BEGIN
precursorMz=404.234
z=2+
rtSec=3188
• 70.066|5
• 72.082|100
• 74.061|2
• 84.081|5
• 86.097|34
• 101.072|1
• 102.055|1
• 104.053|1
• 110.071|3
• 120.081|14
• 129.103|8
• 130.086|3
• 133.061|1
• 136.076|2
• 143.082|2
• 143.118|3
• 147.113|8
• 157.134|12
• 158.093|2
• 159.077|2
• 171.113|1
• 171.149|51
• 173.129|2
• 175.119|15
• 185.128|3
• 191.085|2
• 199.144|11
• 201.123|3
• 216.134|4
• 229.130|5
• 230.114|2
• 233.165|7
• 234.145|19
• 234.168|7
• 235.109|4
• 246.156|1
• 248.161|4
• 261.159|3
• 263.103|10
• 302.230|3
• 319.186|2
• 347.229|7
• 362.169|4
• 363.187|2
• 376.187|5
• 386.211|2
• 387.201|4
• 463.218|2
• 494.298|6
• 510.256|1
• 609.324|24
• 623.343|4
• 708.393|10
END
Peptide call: VVDFLSK
Confidence: 99%
Not ruled out: none
Mods: none
Backbone bonds with an ion: 6 of 6
Stretches of unproven order: none
What each peak is:
72.082,imm. V
84.081,imm. K-NH3
86.097,imm. L/I
120.081,imm. F
129.103,y1-H2O
130.086,y1-NH3
147.113,y1
171.149,a2
173.129,internal LS-CO
199.144,b2
201.123,internal LS
216.134,y2-H2O
233.165,internal FL-CO
234.145,y2
235.109,internal DF-CO
261.159,internal FL
263.103,internal DF
347.229,y3
362.169,internal VDF
376.187,internal DFL
463.218,internal DFLS
494.298,y4
609.324,y5
708.393,y6

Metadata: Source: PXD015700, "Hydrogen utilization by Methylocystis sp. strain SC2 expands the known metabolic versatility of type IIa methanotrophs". The sample originates from Methylocystis hydrogenophila. Conditions of this sample: strain: SC2; material: cells. enzyme=trypsin. Instrument for these spectra: Q Exactive.